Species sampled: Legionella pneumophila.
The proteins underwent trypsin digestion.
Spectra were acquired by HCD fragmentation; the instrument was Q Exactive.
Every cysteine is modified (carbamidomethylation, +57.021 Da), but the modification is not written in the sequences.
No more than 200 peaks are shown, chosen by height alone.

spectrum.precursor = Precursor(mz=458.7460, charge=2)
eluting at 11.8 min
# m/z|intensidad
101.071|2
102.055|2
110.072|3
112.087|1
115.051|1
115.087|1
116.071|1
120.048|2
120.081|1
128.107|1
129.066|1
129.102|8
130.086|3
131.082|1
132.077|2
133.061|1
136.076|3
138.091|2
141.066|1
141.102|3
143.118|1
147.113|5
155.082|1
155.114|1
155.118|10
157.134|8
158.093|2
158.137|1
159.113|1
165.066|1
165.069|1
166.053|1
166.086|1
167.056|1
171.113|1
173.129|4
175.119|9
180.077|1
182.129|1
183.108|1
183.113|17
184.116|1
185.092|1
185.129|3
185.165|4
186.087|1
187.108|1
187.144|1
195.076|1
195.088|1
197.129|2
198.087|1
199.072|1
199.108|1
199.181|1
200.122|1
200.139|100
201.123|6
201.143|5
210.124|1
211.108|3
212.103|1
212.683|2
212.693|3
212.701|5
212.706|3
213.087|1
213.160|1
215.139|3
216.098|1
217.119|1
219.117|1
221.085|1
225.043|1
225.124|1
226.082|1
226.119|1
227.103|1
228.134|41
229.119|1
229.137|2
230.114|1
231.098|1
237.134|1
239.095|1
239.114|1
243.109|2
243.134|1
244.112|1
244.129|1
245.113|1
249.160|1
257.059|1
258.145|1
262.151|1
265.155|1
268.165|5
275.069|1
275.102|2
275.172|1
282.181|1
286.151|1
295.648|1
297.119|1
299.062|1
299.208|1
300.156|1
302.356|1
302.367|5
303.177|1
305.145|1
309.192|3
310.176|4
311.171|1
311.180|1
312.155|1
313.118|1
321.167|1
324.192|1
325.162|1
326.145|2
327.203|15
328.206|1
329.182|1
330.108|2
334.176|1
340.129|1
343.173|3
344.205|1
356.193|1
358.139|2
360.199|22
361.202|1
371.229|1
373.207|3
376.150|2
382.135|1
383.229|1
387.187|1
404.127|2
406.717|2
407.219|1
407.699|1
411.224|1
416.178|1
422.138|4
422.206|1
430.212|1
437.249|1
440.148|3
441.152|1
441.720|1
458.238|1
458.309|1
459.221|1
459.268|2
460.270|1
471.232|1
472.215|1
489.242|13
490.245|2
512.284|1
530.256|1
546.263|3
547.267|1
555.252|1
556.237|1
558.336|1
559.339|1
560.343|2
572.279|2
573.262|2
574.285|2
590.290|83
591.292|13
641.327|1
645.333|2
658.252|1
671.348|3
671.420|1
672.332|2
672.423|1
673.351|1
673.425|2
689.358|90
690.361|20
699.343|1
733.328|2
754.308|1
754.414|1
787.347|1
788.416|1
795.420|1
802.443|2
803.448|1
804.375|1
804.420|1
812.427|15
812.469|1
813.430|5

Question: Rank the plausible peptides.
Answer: NLVTEGQR 0.99

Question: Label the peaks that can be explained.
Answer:
* 101.07 = imm Q
* 102.06 = imm E
* 112.09 = imm R-NH3
* 158.09 = y1-NH3
* 173.13 = int. VT-CO
* 175.12 = y1
* 183.11 = int. VT-H2O
* 184.12 = int. VT-H2O 13C
* 185.17 = int. LV-CO
* 186.09 = int. GQ
* 200.14 = a2
* 201.12 = int. VT
* 201.14 = a2 13C
* 210.12 = b2-H2O
* 211.11 = b2-NH3
* 213.09 = int. TE-H2O
* 213.16 = int. LV
* 228.13 = b2
* 229.14 = b2 13C
* 231.10 = int. TE
* 286.15 = y2-NH3
* 295.65 = y5^2
* 299.21 = a3
* 303.18 = y2
* 309.19 = b3-H2O
* 310.18 = b3-NH3
* 311.18 = b3-NH3 13C
* 327.20 = b3
* 328.21 = b3 13C
* 343.17 = y3-NH3
* 360.20 = y3
* 361.20 = y3 13C
* 387.19 = int. VTEG
* 411.22 = b4-NH3
* 416.18 = int. TEGQ
* 471.23 = y4-H2O
* 472.22 = y4-NH3
* 489.24 = y4
* 490.25 = y4 13C
* 572.28 = y5-H2O
* 573.26 = y5-NH3
* 590.29 = y5
* 591.29 = y5 13C
* 671.35 = y6-H2O
* 672.33 = y6-NH3
* 689.36 = y6
* 690.36 = y6 13C
* 802.44 = y7
* 803.45 = y7 13C

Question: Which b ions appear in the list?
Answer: b2 and b3.

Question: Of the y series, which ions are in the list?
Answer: y1, y2, y3, y4, y5, y6 and y7.

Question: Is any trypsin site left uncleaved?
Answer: No site was missed.